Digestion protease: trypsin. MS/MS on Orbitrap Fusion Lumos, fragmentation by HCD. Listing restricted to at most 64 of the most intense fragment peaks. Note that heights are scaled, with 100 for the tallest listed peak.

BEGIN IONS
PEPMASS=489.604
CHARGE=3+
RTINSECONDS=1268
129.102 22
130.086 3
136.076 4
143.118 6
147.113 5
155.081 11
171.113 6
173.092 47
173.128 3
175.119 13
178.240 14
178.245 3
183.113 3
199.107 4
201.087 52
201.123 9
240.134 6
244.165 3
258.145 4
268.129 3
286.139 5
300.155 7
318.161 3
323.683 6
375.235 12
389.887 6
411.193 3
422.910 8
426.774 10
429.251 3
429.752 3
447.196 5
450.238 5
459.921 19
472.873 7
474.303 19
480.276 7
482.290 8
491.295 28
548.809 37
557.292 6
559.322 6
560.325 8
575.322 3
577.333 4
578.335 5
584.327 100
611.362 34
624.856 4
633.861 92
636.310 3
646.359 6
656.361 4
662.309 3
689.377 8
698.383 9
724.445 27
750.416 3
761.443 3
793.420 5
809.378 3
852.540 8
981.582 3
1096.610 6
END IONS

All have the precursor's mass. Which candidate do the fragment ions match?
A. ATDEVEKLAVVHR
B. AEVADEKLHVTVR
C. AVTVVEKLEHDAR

B. Tally of matched b and y ions: 3 for A, 16 for B and 3 for C.

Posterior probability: 99%
Labelled peaks: 143.118 = VA-CO internal, 171.113 = VA internal, 173.092 = a(2), 173.128 = VT-CO internal, 175.119 = y(1), 183.113 = VT-H2O internal, 201.087 = b(2), 201.123 = VT internal, 240.134 = EK-H2O internal, 258.145 = EK internal, 286.139 = VAD internal, 300.155 = b(3), 375.235 = y(3), 389.887 = y(10)+++, 422.910 = y(11)+++, 426.774 = y(7)++, 474.303 = y(4), 482.290 = y(8)-H2O++, 491.295 = y(8)++, 548.809 = y(9)++, 575.322 = y(10)-H2O++, 584.327 = y(10)++, 611.362 = y(5), 624.856 = y(11)-H2O++, 633.861 = y(11)++, 689.377 = y(12)-H2O++, 698.383 = y(12)++, 724.445 = y(6), 852.540 = y(7), 981.582 = y(8), 1096.610 = y(9)